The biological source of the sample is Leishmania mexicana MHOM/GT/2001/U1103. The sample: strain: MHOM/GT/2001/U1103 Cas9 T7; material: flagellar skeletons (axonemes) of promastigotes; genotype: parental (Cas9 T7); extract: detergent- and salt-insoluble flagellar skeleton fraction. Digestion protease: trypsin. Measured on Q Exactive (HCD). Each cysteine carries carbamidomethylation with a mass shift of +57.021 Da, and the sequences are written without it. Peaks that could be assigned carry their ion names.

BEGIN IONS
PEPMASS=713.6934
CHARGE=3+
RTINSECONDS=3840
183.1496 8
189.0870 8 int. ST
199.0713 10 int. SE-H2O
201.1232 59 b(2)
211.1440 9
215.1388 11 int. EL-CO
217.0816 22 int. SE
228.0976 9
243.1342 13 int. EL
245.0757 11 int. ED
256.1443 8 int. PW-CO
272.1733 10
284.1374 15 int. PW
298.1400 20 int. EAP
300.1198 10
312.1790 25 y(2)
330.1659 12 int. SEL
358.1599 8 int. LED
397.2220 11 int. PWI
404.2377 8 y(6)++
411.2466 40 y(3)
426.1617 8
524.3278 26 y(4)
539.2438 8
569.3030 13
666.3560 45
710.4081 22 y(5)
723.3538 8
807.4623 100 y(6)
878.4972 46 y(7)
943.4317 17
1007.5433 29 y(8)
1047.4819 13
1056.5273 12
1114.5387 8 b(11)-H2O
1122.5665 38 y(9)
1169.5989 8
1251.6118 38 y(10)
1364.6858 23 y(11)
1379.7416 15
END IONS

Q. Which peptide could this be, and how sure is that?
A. SILGSTSELEDEAPWIVHR
Match confidence: 99%
Apparently also in the isolation window: VSELPAYPILLGYHAENPR (3+), giving y(2) 272.1733, y(6) 723.3538, y(8) 943.4317, y(9) 1056.5273, y(10) 1169.5989, y(12) 1379.7416